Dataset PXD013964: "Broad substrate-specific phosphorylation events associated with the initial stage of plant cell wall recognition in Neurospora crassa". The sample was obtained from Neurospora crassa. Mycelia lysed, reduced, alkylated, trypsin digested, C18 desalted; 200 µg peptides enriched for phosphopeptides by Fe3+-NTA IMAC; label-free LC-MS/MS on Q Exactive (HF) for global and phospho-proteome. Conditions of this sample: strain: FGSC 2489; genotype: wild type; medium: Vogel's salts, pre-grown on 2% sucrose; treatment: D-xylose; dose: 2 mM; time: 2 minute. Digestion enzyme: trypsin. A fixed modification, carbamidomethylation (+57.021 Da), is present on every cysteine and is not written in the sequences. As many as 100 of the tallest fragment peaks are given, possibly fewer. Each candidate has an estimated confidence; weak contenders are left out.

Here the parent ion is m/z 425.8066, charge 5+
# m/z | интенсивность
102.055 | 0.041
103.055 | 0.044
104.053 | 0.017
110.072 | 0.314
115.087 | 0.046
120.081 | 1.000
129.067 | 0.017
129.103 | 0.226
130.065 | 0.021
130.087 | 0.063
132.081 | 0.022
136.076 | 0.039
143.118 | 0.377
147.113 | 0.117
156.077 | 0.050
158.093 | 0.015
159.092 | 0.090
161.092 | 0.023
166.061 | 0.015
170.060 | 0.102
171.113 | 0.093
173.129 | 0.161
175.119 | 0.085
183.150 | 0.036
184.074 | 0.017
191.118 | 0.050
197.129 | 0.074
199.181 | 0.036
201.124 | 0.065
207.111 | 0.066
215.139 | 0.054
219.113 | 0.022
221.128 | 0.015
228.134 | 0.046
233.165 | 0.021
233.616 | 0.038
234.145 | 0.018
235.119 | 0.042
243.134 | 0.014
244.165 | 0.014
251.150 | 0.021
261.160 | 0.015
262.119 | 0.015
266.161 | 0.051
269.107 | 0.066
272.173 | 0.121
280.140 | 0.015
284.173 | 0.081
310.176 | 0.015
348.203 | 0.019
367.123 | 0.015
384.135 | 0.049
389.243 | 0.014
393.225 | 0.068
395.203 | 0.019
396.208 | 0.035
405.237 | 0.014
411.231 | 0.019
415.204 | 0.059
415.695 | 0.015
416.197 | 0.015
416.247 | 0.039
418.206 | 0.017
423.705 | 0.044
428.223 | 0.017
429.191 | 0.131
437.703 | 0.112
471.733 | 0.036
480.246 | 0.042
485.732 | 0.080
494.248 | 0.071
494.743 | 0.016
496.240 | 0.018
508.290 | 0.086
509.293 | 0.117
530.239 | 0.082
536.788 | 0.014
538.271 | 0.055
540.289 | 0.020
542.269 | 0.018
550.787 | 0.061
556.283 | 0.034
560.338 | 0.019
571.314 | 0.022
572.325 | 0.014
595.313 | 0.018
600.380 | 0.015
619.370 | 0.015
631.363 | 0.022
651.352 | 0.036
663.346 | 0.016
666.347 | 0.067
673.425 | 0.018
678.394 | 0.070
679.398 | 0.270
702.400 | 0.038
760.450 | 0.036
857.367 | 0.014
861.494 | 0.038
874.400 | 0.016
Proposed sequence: KGMGHEPHLLFNSFDMHK - probable
Theoretical neutral mass: 2124.0033 Da
Intensity explained: 41%
Bonds covered: 6 of 17
Organism: Neurospora crassa
Residues the ladder does not order: K1-H8, F11-F14, D15-M16
Matched peaks:
mz,ion
120.081,imm F
110.072,imm H
129.103,y1-H2O
429.191,b8-NH3^2+
147.113,y1
437.703,b8^2+
530.239,y4
284.173,y2
485.732,b9-NH3^2+
494.248,b9^2+
130.087,y1-NH3
550.787,b10^2+
266.161,y2-H2O
384.135,DMH internal
102.055,imm E
348.203,PHL internal
542.269,b10-NH3^2+
104.053,imm M
874.400,b8
857.367,b8-NH3